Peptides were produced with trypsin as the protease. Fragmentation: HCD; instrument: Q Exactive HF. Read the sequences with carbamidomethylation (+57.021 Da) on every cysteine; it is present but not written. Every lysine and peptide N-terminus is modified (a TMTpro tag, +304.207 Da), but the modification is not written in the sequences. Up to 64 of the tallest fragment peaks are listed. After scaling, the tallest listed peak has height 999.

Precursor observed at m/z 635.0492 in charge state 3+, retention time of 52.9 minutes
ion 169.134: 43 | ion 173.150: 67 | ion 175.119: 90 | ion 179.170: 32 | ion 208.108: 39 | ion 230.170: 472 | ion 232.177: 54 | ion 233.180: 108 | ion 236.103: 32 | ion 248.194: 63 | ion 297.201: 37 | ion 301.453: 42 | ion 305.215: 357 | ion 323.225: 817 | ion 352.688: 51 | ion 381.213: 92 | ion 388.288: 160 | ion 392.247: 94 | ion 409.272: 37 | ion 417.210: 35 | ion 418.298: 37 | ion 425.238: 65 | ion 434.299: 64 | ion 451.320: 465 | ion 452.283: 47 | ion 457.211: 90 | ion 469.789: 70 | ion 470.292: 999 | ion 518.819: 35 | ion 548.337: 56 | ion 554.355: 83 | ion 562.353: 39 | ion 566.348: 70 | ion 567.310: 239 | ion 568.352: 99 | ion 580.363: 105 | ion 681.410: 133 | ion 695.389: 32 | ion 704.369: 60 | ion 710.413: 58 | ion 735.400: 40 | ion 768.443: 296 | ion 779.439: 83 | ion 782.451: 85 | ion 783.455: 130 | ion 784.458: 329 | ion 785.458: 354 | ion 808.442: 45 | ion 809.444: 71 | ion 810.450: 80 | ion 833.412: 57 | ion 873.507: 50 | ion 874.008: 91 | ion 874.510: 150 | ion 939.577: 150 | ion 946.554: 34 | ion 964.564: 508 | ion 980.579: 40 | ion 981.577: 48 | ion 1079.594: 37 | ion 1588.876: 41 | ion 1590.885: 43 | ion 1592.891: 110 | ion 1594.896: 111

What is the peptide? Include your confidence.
{"SKDPVSTEK": "high"}

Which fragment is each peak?
305.215 [whole tag] | 392.247 [b1] | 451.320 [y1] | 470.292 [b3 2+] | 518.819 [b4 2+] | 562.353 [y2-H2O] | 568.352 [b5 2+] | 580.363 [y2] | 681.410 [y3] | 768.443 [y4] | 939.577 [b3] | 946.554 [y6-H2O] | 964.564 [y6] | 1079.594 [y7]

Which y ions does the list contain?
y1, y2, y3, y4, y6 and y7.

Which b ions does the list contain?
b1, b3, b4 and b5.